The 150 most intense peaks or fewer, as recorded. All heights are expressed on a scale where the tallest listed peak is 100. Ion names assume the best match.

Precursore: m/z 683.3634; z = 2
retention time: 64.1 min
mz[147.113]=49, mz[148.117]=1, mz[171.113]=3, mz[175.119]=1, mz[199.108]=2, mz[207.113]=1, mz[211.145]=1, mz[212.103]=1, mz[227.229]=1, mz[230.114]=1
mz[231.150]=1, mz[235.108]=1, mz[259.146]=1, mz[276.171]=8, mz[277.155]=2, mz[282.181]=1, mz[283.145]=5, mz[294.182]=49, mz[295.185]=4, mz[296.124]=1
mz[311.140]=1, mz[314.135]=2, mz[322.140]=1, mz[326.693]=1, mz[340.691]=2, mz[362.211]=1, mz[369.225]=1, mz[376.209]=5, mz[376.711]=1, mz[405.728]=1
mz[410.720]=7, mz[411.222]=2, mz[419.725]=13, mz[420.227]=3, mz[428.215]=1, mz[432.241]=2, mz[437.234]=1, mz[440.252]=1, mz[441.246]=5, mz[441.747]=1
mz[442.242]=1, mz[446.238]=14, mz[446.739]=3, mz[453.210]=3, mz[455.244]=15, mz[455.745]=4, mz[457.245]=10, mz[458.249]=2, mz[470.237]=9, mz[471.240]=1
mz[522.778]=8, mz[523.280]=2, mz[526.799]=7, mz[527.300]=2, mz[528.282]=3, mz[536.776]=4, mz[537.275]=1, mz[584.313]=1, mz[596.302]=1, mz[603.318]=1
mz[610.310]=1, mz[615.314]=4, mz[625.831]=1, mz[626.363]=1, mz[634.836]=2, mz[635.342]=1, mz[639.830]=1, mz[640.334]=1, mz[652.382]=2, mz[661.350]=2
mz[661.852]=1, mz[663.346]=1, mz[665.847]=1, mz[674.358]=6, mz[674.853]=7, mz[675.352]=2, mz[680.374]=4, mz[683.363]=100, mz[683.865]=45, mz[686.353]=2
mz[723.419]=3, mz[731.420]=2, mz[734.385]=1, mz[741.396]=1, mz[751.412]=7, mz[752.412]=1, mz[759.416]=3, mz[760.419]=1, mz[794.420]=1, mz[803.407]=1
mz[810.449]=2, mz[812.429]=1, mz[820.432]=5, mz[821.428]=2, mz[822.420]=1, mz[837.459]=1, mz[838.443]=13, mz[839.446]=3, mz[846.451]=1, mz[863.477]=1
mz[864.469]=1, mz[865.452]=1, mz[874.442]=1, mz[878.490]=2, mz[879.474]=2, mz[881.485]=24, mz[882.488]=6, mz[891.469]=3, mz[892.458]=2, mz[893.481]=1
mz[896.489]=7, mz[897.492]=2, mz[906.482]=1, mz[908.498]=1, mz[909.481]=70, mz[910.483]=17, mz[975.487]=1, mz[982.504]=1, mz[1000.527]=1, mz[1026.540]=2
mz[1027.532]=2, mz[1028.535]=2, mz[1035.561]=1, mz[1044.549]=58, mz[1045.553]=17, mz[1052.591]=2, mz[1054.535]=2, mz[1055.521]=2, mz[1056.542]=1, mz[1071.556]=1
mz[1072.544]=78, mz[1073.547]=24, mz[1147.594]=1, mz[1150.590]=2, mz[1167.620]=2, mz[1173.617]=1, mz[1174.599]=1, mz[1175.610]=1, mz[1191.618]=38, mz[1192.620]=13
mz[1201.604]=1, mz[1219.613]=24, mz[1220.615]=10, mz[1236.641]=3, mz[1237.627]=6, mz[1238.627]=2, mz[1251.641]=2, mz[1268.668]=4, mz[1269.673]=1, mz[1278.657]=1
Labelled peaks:
- 147.113: y(1)
- 148.117: y(1) isotope
- 171.113: a(2)
- 199.108: b(2)
- 207.113: int. AY-CO
- 211.145: int. PL
- 212.103: int. ASA-H2O
- 230.114: int. ASA
- 235.108: int. AY
- 276.171: y(2)-H2O
- 277.155: y(2)-NH3
- 282.181: int. PLA
- 283.145: int. YF-CO
- 294.182: y(2)
- 295.185: y(2) isotope
- 296.124: b(3)-H2O
- 311.140: int. YF
- 314.135: b(3)
- 322.140: int. SAY
- 340.691: b(6)++
- 376.209: b(7)++
- 376.711: b(7)++ isotope
- 410.720: b(8)-H2O++
- 411.222: b(8)-H2O++ isotope
- 419.725: b(8)++
- 420.227: b(8)++ isotope
- 440.252: int. PLASA
- 442.242: a(4)
- 446.238: b(9)-H2O++
- 446.739: b(9)-H2O++ isotope
- 453.210: b(4)-NH3
- 455.244: b(9)++
- 455.745: b(9)++ isotope
- 457.245: y(3)
- 458.249: y(3) isotope
- 470.237: b(4)
- 471.240: b(4) isotope
- 526.799: y(9)++
- 527.300: y(9)++ isotope
- 528.282: y(4)
- 536.776: b(10)++
- 537.275: b(10)++ isotope
- 584.313: y(10)++
- 603.318: int. PLASAY
- 610.310: b(11)++
- 615.314: y(5)
- 625.831: y(11)-H2O++
- 634.836: y(11)++
- 635.342: y(11)++ isotope
- 652.382: a(6)
- 663.346: b(6)-NH3
- 674.358: prec-H2O++
- 674.853: prec-NH3++
- 675.352: prec-NH3++ isotope
- 680.374: b(6)
- 683.363: prec++
- 683.865: prec++ isotope
- 686.353: y(6)
- 723.419: a(7)
- 734.385: b(7)-NH3
- 751.412: b(7)
- 752.412: b(7) isotope
- 810.449: a(8)
- 820.432: b(8)-H2O
- 821.428: b(8)-H2O isotope
- 838.443: b(8)
- 839.446: b(8) isotope
- 881.485: a(9)
- 882.488: a(9) isotope
- 891.469: b(9)-H2O
- 892.458: b(9)-NH3
- 896.489: y(8)
- 897.492: y(8) isotope
- 909.481: b(9)
- 910.483: b(9) isotope
- 1035.561: y(9)-NH3
- 1044.549: a(10)
- 1045.553: a(10) isotope
- 1052.591: y(9)
- 1054.535: b(10)-H2O
- 1055.521: b(10)-NH3
- 1072.544: b(10)
- 1073.547: b(10) isotope
- 1150.590: y(10)-NH3
- 1167.620: y(10)
- 1191.618: a(11)
- 1192.620: a(11) isotope
- 1201.604: b(11)-H2O
- 1219.613: b(11)
- 1220.615: b(11) isotope
- 1251.641: y(11)-NH3
- 1268.668: y(11)
- 1269.673: y(11) isotope
Sequence: PTDRPLASAYFK
Probability correct: 0.99
Mods: none
Chemical formula: C63H96N16O18
Error: +2.5 ppm
Matched intensity: 91%
Protein's organism: Danio rerio
Observed mass: 1364.712 Da
Specificity: one end was not made by the enzyme

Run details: The specimen is from Danio rerio. Proteins were subjected to digestion with trypsin. Note that fragmentation was by HCD.